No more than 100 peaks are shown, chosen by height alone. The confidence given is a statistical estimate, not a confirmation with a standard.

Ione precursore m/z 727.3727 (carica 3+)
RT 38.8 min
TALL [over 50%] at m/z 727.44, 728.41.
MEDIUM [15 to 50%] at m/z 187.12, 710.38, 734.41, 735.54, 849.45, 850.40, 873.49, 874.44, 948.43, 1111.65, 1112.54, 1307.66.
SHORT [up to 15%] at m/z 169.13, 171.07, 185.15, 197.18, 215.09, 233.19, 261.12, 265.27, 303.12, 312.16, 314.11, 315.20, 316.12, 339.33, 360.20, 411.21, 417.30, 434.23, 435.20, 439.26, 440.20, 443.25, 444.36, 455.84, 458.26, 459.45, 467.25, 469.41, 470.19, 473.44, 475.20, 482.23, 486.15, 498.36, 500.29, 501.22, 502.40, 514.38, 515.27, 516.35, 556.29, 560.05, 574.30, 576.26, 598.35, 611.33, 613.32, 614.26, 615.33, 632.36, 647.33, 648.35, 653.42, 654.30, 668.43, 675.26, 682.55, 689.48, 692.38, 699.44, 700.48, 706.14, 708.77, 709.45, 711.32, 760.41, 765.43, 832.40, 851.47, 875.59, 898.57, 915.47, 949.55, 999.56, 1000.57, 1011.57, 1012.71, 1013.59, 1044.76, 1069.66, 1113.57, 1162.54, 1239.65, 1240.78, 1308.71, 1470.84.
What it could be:
1. IAITDPVYPVYVDSNVMAGR, probability 99%
Mods: none
Formula: C98H154N24O30S
Theoretical neutral mass: 2179.0983 Da
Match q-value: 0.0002
Neutral mass: 2179.096 Da
Order taken from the database: I1-A2, I3-D5, P9-V10, N15-V16, A18-R20
Ion assignments:
849.45 y8
1111.65 y10
734.41 y7
948.43 y9
1307.66 y12
850.40 y8 isotope
710.38 b7
874.44 b16++
1112.54 y10 isotope
873.49 b8
735.54 y7 isotope
434.23 y4
1308.71 y12 isotope
611.33 b6
556.29 y10++
514.38 b5
215.09 y2-NH3
949.55 y9 isotope
832.40 y8-NH3
711.32 b7 isotope
692.38 b7-H2O
185.15 b2
647.33 y6
654.30 y12++
1470.84 y13
1069.66 b10
303.12 y3

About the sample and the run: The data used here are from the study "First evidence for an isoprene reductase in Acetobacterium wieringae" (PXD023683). Conditions of this sample: organism: enrichment culture (Acetobacterium wieringae and Comamonas sp.); material: cells; medium: H2/bicarbonate minimal medium; treatment: no isoprene; time: 10 days. The digestion used trypsin. The mass spectrometer used was Orbitrap Fusion Lumos, with HCD as the fragmentation method. The fragment scans are low resolution (about ±0.5 m/z).